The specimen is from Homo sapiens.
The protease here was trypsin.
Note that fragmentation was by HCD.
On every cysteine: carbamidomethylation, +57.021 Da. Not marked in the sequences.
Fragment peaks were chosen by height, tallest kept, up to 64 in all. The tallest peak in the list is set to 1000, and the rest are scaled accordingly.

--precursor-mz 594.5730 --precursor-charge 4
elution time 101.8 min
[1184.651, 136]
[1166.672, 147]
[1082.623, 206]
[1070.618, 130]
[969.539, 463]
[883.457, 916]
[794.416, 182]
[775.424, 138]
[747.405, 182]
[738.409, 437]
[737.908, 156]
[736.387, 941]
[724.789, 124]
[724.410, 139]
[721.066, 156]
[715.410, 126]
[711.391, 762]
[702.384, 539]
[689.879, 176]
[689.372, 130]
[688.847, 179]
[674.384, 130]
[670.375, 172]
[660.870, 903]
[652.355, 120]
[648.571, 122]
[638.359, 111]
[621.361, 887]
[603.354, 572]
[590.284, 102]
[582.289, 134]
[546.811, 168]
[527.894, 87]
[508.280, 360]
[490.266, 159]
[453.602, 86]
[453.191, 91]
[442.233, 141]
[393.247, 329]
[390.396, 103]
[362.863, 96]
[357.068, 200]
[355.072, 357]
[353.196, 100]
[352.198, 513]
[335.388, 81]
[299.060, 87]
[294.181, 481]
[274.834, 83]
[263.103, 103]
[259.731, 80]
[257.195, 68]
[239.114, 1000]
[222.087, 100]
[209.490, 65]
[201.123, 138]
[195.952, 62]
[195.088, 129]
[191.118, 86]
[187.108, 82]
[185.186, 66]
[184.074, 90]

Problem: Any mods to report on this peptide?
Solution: No, nothing to report.

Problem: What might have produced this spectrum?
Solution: THLTELQRLLDTAFDLDVFK
Probability correct: 0.99
Other candidates: none found

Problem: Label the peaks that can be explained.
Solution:
239.11  b2
263.10  int(FD)
294.18  y2
352.20  b3
393.25  y3
442.23  y7++
490.27  b8++
508.28  y4
546.81  b9++
582.29  b5
603.35  b10++
621.36  y5
652.36  b11-NH3++
660.87  b11++
702.38  b12-H2O++
711.39  b12++
736.39  y6
737.91  b13-H2O++
883.46  y7